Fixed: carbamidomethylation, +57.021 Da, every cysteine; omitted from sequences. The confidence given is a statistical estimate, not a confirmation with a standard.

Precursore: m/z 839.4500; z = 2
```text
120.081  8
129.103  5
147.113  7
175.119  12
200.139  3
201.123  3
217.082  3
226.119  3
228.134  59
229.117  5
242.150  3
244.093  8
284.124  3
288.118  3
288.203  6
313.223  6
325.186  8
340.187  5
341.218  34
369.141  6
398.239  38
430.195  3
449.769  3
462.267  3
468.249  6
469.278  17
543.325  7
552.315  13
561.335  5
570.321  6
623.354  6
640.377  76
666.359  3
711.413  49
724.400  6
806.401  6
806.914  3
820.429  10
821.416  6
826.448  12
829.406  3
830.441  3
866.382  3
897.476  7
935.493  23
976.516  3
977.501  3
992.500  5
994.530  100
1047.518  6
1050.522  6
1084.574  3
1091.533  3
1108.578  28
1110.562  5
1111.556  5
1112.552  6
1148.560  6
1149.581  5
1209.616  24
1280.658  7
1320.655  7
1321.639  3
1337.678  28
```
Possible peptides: {"[+43.0058]-ALIGATNPADAPPGTIR": "99%"}
Mods: carbamylation on the N-terminus
Chemical formula: C72H120N22O24
From protein: Nucleoside diphosphate kinase 3 (NME3, Q13232)
Organism: Homo sapiens
Measured neutral mass: 1676.885 Da
Residues whose order the peaks leave open: A1-L2, P13-T15
Ion assignments:
```text
120.081  8 "?"
129.103  5 "?"
147.113  7 "?"
175.119  12 "y1"
200.139  3 "a2"
201.123  3 "?"
217.082  3 "?"
226.119  3 "?"
228.134  59 "b2"
229.117  5 "?"
242.150  3 "internal-IGA"
244.093  8 "?"
284.124  3 "internal-PAD"
288.118  3 "?"
288.203  6 "y2"
313.223  6 "a3"
325.186  8 "?"
340.187  5 "?"
341.218  34 "b3"
369.141  6 "?"
398.239  38 "b4"
430.195  3 "?"
449.769  3 "?"
462.267  3 "?"
468.249  6 "?"
469.278  17 "b5"
543.325  7 "y5"
552.315  13 "b6-H2O"
561.335  5 "?"
570.321  6 "b6"
623.354  6 "y6-NH3"
640.377  76 "y6"
666.359  3 "b7-H2O"
711.413  49 "y7"
724.400  6 "?"
806.401  6 "?"
806.914  3 "?"
820.429  10 "?"
821.416  6 "?"
826.448  12 "y8"
829.406  3 "?"
830.441  3 "precursor-H2O(2+)"
866.382  3 "?"
897.476  7 "y9"
935.493  23 "?"
976.516  3 "y10-H2O"
977.501  3 "y10-NH3"
992.500  5 "?"
994.530  100 "y10"
1047.518  6 "?"
1050.522  6 "?"
1084.574  3 "?"
1091.533  3 "?"
1108.578  28 "y11"
1110.562  5 "?"
1111.556  5 "?"
1112.552  6 "?"
1148.560  6 "?"
1149.581  5 "?"
1209.616  24 "y12"
1280.658  7 "y13"
1320.655  7 "y14-NH3"
1321.639  3 "?"
1337.678  28 "y14"
```

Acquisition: The biological material was derived from Homo sapiens. Sample details: run type: fraction series; strain: HEK293; material: cells; fraction: 03. Digest: trypsin. The fragmentation method was HCD.